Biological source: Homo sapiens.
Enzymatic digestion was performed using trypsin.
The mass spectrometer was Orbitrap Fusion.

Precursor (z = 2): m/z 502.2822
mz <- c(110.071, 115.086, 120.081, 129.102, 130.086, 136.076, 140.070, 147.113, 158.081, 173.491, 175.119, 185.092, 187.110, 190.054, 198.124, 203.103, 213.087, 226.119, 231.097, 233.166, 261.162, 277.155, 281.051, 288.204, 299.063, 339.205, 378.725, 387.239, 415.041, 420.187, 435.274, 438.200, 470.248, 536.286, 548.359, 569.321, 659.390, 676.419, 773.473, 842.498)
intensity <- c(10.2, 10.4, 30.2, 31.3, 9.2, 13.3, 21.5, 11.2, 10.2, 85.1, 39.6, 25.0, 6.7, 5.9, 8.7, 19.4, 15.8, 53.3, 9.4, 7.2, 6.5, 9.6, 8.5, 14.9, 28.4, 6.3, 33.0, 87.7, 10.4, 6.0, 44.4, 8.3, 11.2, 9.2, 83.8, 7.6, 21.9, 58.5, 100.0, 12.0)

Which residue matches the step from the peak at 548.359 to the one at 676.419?
They sit 128.060 apart, and that matches glutamine (Q) (residue mass 128.059).

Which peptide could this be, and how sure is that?
ETPQLFLR
Chance of being right: 99%

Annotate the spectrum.
175.119 y1 | 288.204 y2 | 435.274 y3 | 548.359 y4 | 676.419 y5 | 773.473 y6 | 387.239 y6^2 | 231.097 b2 | 659.390 y5-NH3 | 378.725 y6-NH3^2 | 213.087 b2-H2O | 438.200 b4-H2O | 203.103 a2 | 198.124 internal PQ-CO | 226.119 internal PQ | 233.166 internal LF-CO | 261.162 internal LF | 339.205 internal PQL | 120.081 imm. F